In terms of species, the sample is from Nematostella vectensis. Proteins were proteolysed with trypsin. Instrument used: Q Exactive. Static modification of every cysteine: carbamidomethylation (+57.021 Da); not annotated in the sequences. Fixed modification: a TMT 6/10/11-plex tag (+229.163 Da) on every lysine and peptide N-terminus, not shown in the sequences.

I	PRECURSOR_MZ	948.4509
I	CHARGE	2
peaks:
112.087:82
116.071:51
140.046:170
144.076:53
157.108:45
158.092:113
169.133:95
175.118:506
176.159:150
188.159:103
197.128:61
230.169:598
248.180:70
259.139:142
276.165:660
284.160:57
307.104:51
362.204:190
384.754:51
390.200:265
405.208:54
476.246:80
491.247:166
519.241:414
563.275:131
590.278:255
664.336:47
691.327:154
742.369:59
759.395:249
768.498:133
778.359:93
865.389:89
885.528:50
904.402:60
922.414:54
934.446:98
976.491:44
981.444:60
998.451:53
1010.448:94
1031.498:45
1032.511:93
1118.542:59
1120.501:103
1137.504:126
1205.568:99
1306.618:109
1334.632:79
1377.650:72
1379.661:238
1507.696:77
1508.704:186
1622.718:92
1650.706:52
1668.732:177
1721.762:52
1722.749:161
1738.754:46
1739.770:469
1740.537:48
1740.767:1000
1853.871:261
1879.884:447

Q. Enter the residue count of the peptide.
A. It has 16 residues.

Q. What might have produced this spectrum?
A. CEATSSGSQPVSAETR [0.99]

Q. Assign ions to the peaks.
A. 112.09 (imm(R-NH3)) | 157.11 (y1-H2O) | 158.09 (y1-NH3) | 169.13 (int. PV-CO) | 175.12 (y1) | 197.13 (int. PV) | 230.17 (cleaved tag) | 259.14 (y2-NH3) | 276.17 (y2) | 284.16 (int. PVS) | 362.20 (a1) | 390.20 (b1) | 405.21 (y3) | 476.25 (y4) | 491.25 (a2) | 519.24 (b2) | 563.28 (y5) | 590.28 (b3) | 691.33 (b4) | 742.37 (y7-NH3) | 759.40 (y7) | 778.36 (b5) | 865.39 (b6) | 904.40 (b7-H2O) | 922.41 (b7) | 1031.50 (y10) | 1118.54 (y11) | 1137.50 (b9) | 1205.57 (y12) | 1306.62 (y13) | 1377.65 (y14) | 1721.76 (b15)

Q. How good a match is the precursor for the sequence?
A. The calculated m/z is 948.4520, so the error is -1.1 ppm.

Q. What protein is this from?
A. Neogenin/DCC (A0A0A7LUI7), residues 309 to 324; it is shared, with other genes numbering 1.

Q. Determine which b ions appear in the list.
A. b1, b2, b3, b4, b5, b6, b7, b9 and b15.